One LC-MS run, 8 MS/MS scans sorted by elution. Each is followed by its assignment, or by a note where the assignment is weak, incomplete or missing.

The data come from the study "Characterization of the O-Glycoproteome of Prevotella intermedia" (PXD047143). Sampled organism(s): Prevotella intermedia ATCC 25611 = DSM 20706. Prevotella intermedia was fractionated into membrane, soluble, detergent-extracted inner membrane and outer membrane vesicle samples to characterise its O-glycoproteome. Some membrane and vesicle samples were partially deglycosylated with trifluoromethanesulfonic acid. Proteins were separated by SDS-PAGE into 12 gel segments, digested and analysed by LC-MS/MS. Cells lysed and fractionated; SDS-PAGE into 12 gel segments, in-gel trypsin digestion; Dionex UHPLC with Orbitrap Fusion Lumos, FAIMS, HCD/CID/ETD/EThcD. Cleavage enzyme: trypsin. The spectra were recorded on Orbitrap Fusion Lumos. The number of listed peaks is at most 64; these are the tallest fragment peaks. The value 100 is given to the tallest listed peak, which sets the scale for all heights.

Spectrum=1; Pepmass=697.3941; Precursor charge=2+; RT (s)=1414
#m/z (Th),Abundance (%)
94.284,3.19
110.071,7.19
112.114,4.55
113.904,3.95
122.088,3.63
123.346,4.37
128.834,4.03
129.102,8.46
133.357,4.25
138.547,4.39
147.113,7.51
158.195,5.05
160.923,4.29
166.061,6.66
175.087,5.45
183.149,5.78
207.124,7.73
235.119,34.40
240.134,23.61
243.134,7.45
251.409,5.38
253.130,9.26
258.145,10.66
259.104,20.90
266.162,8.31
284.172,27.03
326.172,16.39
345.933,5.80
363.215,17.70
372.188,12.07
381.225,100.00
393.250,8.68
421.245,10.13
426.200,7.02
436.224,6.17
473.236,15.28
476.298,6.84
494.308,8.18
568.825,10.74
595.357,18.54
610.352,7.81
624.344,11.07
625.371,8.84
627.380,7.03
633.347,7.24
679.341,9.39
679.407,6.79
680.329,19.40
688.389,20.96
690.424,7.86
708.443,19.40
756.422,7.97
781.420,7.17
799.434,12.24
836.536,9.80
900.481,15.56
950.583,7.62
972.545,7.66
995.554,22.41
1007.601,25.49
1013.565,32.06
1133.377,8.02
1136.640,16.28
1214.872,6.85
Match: GSIEGNKITIPHK
Estimated probability: 0.99
Theoretical neutral mass: 1392.7725 Da
Bond coverage: 11 of 12
Labelled peaks:
imm(H)	110.071
y1-H2O	129.102
y1	147.113
internal-PH-CO	207.124
internal-PH	235.119
b3-H2O	240.134
internal-IE	243.134
b3	258.145
y2-H2O	266.162
y2	284.172
y3-H2O	363.215
y3	381.225
b5-H2O	426.200
y4-H2O	476.298
y4	494.308
y10++	568.825
y5	595.357
b12++	624.344
y11++	625.371
prec-H2O++	688.389
y6-H2O	690.424
y6	708.443
b8-H2O	781.420
b8	799.434
y7	836.536
b9	900.481
y8	950.583
b10-H2O	995.554
y9	1007.601
b10	1013.565
y10	1136.640

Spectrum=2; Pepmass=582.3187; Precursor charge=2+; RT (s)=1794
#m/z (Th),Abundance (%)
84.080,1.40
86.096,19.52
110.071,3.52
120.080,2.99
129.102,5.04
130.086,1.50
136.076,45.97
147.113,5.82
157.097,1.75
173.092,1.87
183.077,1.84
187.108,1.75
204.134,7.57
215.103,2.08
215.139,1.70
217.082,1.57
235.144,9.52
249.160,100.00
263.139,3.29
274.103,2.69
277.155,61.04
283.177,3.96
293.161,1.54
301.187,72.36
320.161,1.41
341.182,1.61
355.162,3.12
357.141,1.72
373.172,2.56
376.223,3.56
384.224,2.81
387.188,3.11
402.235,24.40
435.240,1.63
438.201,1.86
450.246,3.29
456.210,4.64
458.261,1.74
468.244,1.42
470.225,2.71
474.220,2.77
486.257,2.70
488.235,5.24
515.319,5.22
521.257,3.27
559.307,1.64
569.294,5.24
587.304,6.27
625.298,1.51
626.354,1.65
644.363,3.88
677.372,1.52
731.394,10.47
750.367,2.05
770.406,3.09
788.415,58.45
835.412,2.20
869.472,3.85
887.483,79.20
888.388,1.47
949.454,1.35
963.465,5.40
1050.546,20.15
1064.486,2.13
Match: IYVGSEITPGK
Estimated probability: 0.99
Theoretical neutral mass: 1162.6234 Da
Bond coverage: 10 of 10
Labelled peaks:
imm(K-NH3)	84.080
imm(L/I)	86.096
y1-H2O	129.102
y1-NH3	130.086
imm(Y)	136.076
y1	147.113
internal-VG	157.097
y2-NH3	187.108
y2	204.134
internal-IT	215.139
internal-SE	217.082
internal-YV-CO	235.144
a2	249.160
internal-YV	263.139
internal-GSE	274.103
b2	277.155
y3-H2O	283.177
y3	301.187
internal-YVG	320.161
internal-VGSE	373.172
b3	376.223
y4-H2O	384.224
internal-GSEI	387.188
y4	402.235
y9-H2O++	435.240
y5	515.319
y6-H2O	626.354
y6	644.363
y7	731.394
y8-H2O	770.406
y8	788.415
y9-H2O	869.472
y9	887.483
y10	1050.546

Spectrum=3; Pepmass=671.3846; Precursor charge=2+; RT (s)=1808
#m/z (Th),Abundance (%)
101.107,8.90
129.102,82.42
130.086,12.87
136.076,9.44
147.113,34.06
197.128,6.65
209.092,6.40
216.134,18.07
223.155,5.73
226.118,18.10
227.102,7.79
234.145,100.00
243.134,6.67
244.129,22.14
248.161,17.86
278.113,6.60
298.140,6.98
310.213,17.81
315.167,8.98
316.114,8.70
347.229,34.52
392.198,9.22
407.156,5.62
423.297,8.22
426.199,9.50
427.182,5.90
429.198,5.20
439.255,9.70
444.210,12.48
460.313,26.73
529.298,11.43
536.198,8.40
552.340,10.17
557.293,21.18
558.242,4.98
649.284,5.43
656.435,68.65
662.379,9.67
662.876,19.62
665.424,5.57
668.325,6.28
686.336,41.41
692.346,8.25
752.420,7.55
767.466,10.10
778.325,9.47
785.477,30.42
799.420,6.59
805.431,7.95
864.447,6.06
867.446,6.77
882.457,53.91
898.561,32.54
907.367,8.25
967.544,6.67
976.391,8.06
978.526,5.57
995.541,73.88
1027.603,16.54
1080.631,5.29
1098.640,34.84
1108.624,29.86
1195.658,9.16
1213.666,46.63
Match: KDAEIEPVLISK
Estimated probability: 0.50
Next best: KDAELEPVLISK (0.50)
Labelled peaks, assuming the first:
a1	101.107
y1-H2O	129.102
y1-NH3	130.086
y1	147.113
internal-PV	197.128
a2	216.134
b2-H2O	226.118
b2-NH3	227.102
y2	234.145
internal-EI	243.134
b2	244.129
b3-NH3	298.140
internal-PVL	310.213
b3	315.167
internal-DAE	316.114
y3	347.229
b7++	392.198
internal-PVLI	423.297
b4-H2O	426.199
b4-NH3	427.182
internal-DAEI	429.198
internal-IEPV	439.255
b4	444.210
y4	460.313
a5	529.298
b5	557.293
y6	656.435
prec-H2O++	662.379
prec-NH3++	662.876
b6-H2O	668.325
b6	686.336
y7-H2O	767.466
y7	785.477
b8-H2O	864.447
b8	882.457
y8	898.561
a9	967.544
b9	995.541
y9	1027.603
y10-H2O	1080.631
y10	1098.640
b10	1108.624
b11	1195.658
y11	1213.666

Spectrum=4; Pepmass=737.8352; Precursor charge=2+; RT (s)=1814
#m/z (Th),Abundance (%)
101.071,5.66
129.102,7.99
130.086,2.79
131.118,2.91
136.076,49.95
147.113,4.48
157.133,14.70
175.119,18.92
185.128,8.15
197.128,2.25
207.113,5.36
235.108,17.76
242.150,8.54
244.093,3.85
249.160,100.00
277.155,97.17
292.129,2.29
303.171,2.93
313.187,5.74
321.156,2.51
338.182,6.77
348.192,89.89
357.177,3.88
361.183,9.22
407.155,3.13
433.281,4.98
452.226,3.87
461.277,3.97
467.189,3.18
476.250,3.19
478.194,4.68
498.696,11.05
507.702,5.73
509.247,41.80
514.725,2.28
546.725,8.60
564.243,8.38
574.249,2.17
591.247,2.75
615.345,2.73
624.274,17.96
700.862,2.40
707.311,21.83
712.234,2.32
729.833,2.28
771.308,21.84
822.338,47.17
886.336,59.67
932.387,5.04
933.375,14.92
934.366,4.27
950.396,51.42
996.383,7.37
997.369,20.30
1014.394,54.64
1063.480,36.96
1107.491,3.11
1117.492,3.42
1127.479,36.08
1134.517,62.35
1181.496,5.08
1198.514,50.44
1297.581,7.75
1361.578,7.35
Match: IYALQDM(+15.99)DGNYR
Estimated probability: 0.99
Theoretical neutral mass: 1473.6558 Da
Bond coverage: 11 of 11
Labelled peaks:
imm(Q)	101.071
imm(Y)	136.076
internal-AL-CO	157.133
y1	175.119
internal-AL	185.128
internal-YA-CO	207.113
internal-YA	235.108
internal-LQ	242.150
internal-QD	244.093
a2	249.160
b2	277.155
internal-ALQ	313.187
y2-NH3	321.156
y2	338.182
b3	348.192
internal-LQD	357.177
a4	433.281
y3	452.226
b4	461.277
internal-YALQ	476.250
y8-H2O++	498.696
y8++	507.702
y4	509.247
y9++	564.243
y10-NH3++	591.247
y5	624.274
y6-CH4SO	707.311
y6	771.308
y7-CH4SO	822.338
y7	886.336
y8-CH4SO	950.396
y8-H2O	996.383
y8-NH3	997.369
y8	1014.394
y9-CH4SO	1063.480
y9	1127.479
y10-CH4SO	1134.517
y10-NH3	1181.496
y10	1198.514
y11-CH4SO	1297.581
y11	1361.578

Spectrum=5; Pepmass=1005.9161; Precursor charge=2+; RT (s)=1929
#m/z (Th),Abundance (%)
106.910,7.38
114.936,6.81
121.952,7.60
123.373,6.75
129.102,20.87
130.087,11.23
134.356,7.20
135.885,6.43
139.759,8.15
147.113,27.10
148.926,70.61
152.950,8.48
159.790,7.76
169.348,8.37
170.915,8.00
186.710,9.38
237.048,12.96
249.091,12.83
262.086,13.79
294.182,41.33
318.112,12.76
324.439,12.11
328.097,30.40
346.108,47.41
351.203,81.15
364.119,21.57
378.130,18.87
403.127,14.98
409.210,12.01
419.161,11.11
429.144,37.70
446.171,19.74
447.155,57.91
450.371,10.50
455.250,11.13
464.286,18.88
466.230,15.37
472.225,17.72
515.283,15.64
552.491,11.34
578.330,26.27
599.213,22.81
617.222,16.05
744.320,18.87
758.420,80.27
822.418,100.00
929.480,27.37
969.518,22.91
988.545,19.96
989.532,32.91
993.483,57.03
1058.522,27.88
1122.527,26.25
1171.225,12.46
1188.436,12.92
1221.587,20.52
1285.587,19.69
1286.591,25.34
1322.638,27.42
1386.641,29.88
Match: ESM(+15.99)TC(+57.02)TYEGNPM(+15.99)NIGFK
Estimated probability: 0.99
Theoretical neutral mass: 2009.8169 Da
Bond coverage: 11 of 16
Labelled peaks:
y1-H2O	129.102
y1-NH3	130.087
y1	147.113
internal-M(+15.99)T	249.091
internal-TC(+57.02)	262.086
y2	294.182
b3-H2O	346.108
y3	351.203
b3	364.119
b4-H2O	447.155
y4	464.286
internal-PM(+15.99)NI	472.225
y5	578.330
y7-CH4SO	758.420
y7	822.418
y9-CH4SO	929.480
y9	993.483
y10-CH4SO	1058.522
y10	1122.527
y11-CH4SO	1221.587
y11	1285.587
y11 13C	1286.591
y12-CH4SO	1322.638
y12	1386.641

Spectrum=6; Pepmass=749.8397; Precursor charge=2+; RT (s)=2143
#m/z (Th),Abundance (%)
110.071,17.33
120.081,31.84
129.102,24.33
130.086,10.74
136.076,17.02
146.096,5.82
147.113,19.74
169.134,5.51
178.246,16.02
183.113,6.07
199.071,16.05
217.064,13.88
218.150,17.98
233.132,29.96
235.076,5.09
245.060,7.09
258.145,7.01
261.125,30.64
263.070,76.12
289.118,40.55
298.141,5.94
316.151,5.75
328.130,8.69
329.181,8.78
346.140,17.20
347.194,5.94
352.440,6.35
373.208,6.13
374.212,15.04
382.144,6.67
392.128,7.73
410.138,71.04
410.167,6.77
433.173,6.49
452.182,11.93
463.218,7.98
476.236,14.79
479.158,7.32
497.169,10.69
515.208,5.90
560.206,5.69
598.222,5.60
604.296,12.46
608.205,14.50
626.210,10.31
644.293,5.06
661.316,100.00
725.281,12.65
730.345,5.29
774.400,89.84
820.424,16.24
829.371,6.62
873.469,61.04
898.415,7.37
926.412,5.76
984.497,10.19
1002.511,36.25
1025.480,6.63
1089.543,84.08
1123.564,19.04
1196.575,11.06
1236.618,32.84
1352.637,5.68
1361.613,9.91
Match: M(+15.99)DFSEVIGQEEAK
Estimated probability: 0.99
Theoretical neutral mass: 1497.6657 Da
Bond coverage: 11 of 12
Labelled peaks:
imm(F)	120.081
y1-H2O	129.102
y1-NH3	130.086
y1	147.113
b2-CH4SO	199.071
y2	218.150
a2	235.076
b2-H2O	245.060
b2	263.070
internal-SEV-H2O	298.141
internal-SEV	316.151
y3-H2O	329.181
b3-CH4SO	346.140
y3	347.194
a3	382.144
b3-H2O	392.128
b3	410.138
b4-CH4SO	433.173
internal-FSEV	463.218
y4	476.236
b4-H2O	479.158
b4	497.169
a5	598.222
y5	604.296
b5-H2O	608.205
b5	626.210
y6-NH3	644.293
y6	661.316
b6	725.281
y7	774.400
y8	873.469
y9-H2O	984.497
y9	1002.511
y10	1089.543
y11	1236.618

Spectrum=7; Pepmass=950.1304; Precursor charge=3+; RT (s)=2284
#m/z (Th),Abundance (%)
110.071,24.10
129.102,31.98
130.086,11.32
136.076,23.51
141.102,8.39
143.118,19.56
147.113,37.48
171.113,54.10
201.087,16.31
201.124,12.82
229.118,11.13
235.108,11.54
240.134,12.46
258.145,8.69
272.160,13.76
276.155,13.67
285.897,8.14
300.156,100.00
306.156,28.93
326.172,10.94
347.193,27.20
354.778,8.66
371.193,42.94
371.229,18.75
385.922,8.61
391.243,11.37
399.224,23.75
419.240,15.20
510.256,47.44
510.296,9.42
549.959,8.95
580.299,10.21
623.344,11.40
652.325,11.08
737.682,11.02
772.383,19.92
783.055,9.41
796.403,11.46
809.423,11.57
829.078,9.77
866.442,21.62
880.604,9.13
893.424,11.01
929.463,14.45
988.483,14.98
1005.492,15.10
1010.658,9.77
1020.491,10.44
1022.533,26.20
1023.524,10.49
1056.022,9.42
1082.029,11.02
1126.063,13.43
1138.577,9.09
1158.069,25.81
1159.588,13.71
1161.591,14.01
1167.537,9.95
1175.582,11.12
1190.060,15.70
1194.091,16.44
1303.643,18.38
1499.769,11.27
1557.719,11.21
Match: VAEVAPAHIYSM(+15.99)M(+15.99)IGSHGVGWIYAEK
Estimated probability: 0.99
Theoretical neutral mass: 2847.3724 Da
Bond coverage: 14 of 25
Labelled peaks:
imm(H)	110.071
y1-H2O	129.102
y1-NH3	130.086
imm(Y)	136.076
a2	143.118
y1	147.113
b2	171.113
internal-AE	201.087
internal-EV-CO	201.124
internal-EV	229.118
internal-YA	235.108
internal-APA	240.134
y2-H2O	258.145
a3	272.160
y2	276.155
b3	300.156
internal-PAH	306.156
y3	347.193
internal-AEVA	371.193
a4	371.229
b4	399.224
internal-PAHI	419.240
y4	510.256
y10++	580.299
y5	623.344
y12++	652.325
y6	809.423
y7	866.442
y24+++	893.424
b20++	1020.491
y9	1022.533
y21-CH4SO++	1158.069
y10	1159.588
y21++	1190.060
y12	1303.643
y14-CH4SO	1499.769

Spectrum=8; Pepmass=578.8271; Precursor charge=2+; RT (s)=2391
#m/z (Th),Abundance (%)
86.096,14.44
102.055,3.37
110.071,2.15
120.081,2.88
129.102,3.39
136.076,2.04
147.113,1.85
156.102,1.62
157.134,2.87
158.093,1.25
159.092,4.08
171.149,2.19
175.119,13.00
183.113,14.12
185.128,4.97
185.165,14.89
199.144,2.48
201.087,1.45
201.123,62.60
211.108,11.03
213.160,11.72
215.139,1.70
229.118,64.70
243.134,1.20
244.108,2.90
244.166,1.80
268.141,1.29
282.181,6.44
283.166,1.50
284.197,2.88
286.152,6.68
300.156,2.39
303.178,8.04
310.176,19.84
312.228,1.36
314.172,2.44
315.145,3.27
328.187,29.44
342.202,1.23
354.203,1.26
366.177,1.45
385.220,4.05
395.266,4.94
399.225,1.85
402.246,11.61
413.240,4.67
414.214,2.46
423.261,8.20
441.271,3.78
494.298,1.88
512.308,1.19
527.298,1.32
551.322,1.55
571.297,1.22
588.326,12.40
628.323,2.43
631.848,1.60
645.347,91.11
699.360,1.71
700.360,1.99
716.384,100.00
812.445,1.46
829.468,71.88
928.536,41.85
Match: EVVLAGWVQR
Estimated probability: 0.99
Theoretical neutral mass: 1155.6400 Da
Bond coverage: 8 of 9
Labelled peaks:
imm(L/I)	86.096
a1	102.055
internal-LA-CO	157.134
y1-NH3	158.093
imm(W)	159.092
internal-VV-CO	171.149
y1	175.119
internal-LA	185.128
internal-VL-CO	185.165
internal-VV	199.144
a2	201.123
b2-H2O	211.108
internal-VL	213.160
b2	229.118
internal-GW	244.108
internal-VLA	284.197
y2-NH3	286.152
y2	303.178
b3-H2O	310.176
internal-VVL	312.228
internal-AGW	315.145
b3	328.187
y3-NH3	385.220
y3	402.246
internal-WVQ	414.214
b4-H2O	423.261
b4	441.271
b5-H2O	494.298
b5	512.308
b6-H2O	551.322
y4-NH3	571.297
y4	588.326
y5-NH3	628.323
y5	645.347
y6-NH3	699.360
y6	716.384
y7-NH3	812.445
y7	829.468
y8	928.536